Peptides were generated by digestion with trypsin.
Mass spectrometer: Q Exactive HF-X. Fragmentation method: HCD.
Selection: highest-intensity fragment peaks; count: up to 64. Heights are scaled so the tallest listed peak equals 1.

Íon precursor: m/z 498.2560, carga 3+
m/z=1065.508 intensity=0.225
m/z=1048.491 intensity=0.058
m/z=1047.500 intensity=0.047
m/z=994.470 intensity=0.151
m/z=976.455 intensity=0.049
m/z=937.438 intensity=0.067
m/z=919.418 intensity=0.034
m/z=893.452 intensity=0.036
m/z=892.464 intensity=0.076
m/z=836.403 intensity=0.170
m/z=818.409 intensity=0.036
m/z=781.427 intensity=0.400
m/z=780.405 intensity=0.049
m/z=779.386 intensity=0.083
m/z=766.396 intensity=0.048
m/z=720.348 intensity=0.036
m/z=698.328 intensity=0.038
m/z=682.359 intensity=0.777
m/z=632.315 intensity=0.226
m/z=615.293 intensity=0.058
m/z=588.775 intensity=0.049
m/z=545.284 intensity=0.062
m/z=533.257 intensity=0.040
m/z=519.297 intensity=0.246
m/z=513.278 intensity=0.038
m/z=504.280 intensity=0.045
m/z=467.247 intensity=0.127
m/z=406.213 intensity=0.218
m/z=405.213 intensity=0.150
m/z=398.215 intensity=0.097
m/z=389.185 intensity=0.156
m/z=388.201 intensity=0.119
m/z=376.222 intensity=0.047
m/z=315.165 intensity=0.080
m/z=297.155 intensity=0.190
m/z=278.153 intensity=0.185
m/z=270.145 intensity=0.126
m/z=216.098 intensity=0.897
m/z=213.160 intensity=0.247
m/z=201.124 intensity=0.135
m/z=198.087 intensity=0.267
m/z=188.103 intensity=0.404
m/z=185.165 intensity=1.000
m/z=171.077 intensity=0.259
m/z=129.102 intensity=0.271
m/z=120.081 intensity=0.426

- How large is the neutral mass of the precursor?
  Mass (neutral) 1491.746 Da, computed as (m/z − 1.00728) × 3.

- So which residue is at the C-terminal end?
  The residue is lysine (K).

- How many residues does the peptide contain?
  14 residues in total.

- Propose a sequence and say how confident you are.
  LVSQAGTGFSFNHK
ID confidence: firm, 99%

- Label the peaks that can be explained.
  120.081	immonium F
129.102	y1-H2O
185.165	a2
198.087	internal GTG-H2O
213.160	b2
216.098	internal GTG
297.155	internal VSQ-H2O
315.165	internal VSQ
398.215	y3
533.257	y10++
545.284	y4
588.775	y11-NH3++
615.293	y5-NH3
632.315	y5
779.386	y6
836.403	y7
976.455	y9-H2O
994.470	y9
1047.500	y10-H2O
1048.491	y10-NH3
1065.508	y10

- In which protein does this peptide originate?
  Large ribosomal subunit protein bL33m (Mrpl33, Q9CQP0), residues 20 to 33; the same sequence is also encoded elsewhere (other genes: 1).